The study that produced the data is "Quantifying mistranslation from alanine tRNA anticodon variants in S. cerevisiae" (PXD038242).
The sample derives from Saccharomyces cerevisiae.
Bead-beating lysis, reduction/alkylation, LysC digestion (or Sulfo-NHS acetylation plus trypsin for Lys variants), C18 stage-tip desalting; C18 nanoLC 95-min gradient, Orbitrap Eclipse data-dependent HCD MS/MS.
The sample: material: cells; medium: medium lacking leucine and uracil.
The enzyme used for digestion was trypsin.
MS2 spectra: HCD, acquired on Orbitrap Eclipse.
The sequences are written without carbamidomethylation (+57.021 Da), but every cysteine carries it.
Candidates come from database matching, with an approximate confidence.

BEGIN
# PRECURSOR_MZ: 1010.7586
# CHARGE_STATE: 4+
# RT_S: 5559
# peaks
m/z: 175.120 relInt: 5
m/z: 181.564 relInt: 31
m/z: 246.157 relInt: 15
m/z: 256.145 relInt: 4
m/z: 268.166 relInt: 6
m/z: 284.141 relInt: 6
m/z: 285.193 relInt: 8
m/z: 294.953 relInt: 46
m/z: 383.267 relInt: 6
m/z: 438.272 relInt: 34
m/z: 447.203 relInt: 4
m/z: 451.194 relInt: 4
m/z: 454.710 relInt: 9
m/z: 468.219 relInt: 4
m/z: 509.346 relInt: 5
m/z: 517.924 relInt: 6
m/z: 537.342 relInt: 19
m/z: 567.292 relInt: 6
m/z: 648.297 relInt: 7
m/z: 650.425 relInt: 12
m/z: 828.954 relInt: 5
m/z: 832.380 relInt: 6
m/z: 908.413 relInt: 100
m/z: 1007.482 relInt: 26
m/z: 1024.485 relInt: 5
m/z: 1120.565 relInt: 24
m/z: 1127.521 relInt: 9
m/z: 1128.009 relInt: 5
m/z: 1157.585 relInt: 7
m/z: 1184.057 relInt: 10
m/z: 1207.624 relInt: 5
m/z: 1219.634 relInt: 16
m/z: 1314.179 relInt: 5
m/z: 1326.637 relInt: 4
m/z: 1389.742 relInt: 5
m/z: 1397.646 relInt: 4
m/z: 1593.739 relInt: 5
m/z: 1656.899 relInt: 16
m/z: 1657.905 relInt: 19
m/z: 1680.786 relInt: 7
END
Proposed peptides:
1) GPNGAAVGVGAQHSQDFSPWYGSIPGLK(+42.01)VLVPYSAEDAR 0.90
PTMs: acetylation on K28 | Precursor mass error: +4.7 ppm | Matched intensity: 73% | Backbone bonds with an ion: 13 of 38 | Neutral mass: 4039.005 Da | Order not shown by the fragments: G1-A6, G8-F17, P19-I24, P25-L27, P32-Y33, S34-D37
Peak assignments: 175.120: y1, 246.157: y2, 648.297: y6, 908.413: y8, 454.710: y8 2+, 1007.482: y9, 1120.565: y10, 1219.634: y11, 1389.742: y12, 1656.899: y15, 828.954: y15 2+, 468.219: b6, 567.292: b7, 1593.739: b17, 1680.786: b18, 451.194: b6-NH3, 832.380: b18-NH3 2+, 1184.057: b24-NH3 2+, 256.145: internal PW-CO, 268.166: internal IPG, 284.141: internal PW, 383.267: internal LK(+42.01)V, 438.272: internal PGLK(+42.01), 447.203: internal PWY, 537.342: internal PGLK(+42.01)V, 650.425: internal PGLK(+42.01)VL, 1657.905: y15 isotope